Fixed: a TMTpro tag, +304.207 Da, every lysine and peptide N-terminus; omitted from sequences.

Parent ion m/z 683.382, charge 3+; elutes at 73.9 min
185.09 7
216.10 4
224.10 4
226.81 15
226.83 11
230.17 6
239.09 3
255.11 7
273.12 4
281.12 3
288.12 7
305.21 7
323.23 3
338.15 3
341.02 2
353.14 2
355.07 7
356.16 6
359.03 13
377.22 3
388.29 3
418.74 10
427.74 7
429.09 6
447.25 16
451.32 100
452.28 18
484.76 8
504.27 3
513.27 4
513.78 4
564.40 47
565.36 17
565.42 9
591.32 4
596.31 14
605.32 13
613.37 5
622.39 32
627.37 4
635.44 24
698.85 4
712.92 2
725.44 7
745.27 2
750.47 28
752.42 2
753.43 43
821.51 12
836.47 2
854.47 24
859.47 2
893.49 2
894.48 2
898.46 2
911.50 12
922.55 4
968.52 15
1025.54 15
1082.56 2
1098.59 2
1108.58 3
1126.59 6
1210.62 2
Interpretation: FIGMTGGGTTADAIK (confident)
PTMs: only the fixed ones | Chemical formula: C78[13C]14H152N18[15N]4O27S | Monoisotopic mass: 2047.1269 Da | Share of listed intensity explained: 64% | Cleavages seen: 13 of 14 | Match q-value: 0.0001 | Source protein: Protease (Bd3087, Q6MIR3) | Protein's organism: Bdellovibrio bacteriovorus | Order taken from the database: I2-G3
Peak identities: 216.10 internal TGG | 273.12 internal TGGG | 288.12 internal TAD | 305.21 cleaved tag | 451.32 y(1) | 452.28 b(1) | 564.40 y(2) | 622.39 b(3) | 635.44 y(3) | 725.44 a(4) | 750.47 y(4) | 753.43 b(4) | 821.51 y(5) | 836.47 b(5)-H2O | 854.47 b(5) | 893.49 b(6)-H2O | 911.50 b(6) | 922.55 y(6) | 968.52 b(7) | 1025.54 b(8) | 1098.59 a(9) | 1108.58 b(9)-H2O | 1126.59 b(9)

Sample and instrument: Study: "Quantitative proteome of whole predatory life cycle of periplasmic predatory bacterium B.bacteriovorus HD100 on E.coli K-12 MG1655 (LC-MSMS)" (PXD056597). The sample was obtained from Bdellovibrio bacteriovorus HD100. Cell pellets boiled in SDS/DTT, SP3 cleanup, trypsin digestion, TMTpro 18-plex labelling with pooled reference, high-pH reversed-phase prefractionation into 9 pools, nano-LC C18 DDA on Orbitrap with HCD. Experimental condition: strain: HD100 and K-12 MG1655; material: cell pellet; genotype: wild type; medium: Ca/HEPES buffer. The peptides result from digestion with trypsin. Instrument of acquisition: Orbitrap Fusion Lumos.